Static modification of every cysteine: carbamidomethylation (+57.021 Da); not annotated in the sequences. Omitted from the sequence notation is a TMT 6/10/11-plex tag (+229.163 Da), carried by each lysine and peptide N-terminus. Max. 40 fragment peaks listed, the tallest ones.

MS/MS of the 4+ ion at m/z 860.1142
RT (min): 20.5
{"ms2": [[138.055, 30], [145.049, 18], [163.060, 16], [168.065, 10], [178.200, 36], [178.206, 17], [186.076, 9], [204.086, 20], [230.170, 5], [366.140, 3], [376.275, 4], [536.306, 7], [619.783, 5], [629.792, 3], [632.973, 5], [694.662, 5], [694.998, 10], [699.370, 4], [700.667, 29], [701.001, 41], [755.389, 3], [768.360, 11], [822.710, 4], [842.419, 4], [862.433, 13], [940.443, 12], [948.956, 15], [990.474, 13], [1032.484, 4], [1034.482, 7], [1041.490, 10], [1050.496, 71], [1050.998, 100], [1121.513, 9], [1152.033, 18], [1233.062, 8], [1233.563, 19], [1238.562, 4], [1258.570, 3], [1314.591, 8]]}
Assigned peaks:
- 376.275: y1 +K
- 536.306: y2 +C
- 699.370: y3 +Y
- 862.433: y4 +Y
- 1034.482: y6 +GD
- 1121.513: y7 +S
- 1258.570: y8 +H
- 629.792: y8++
- 138.055: HexNAc fragment oxonium
- 168.065: HexNAc-2H2O oxonium
- 186.076: HexNAc-H2O oxonium
- 204.086: HexNAc oxonium
- 366.140: HexHexNAc oxonium
- 632.973: Y0+++
- 700.667: Y1+++
- 768.360: Y2+++
- 948.956: Y0++
- 1050.496: Y1++
- 1152.033: Y2++
- 1233.062: Y3++
- 230.170: cleaved tag
- 701.001: Y1+++ iso1
- 1050.998: Y1++ iso1
- 1233.563: Y3++ iso1
Peptide: AN[+1540.5285]HSHSGDYYCK, 90%
Chemical formula: C134[13C]8H219N23[15N]2O70S; Error: +0.0 ppm; Explained intensity: 73%; Measured neutral mass: 3436.428 Da; Order taken from the database: A1-S4, G7-D8

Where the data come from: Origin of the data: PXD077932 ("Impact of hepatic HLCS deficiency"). Origin (species): Mus musculus. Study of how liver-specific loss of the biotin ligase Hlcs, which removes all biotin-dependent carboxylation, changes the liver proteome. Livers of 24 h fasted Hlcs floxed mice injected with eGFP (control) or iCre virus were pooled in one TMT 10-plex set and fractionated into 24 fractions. Sample conditions: run type: fraction series; material: liver; genotype: Hlcs floxed; time: 24 h fasted; tmt mix: eGFP-injected control and iCre-injected Hlcs liver knockout; fraction: 18. Digestion protease: trypsin. Spectra were acquired by HCD fragmentation; the instrument was Orbitrap Fusion Lumos.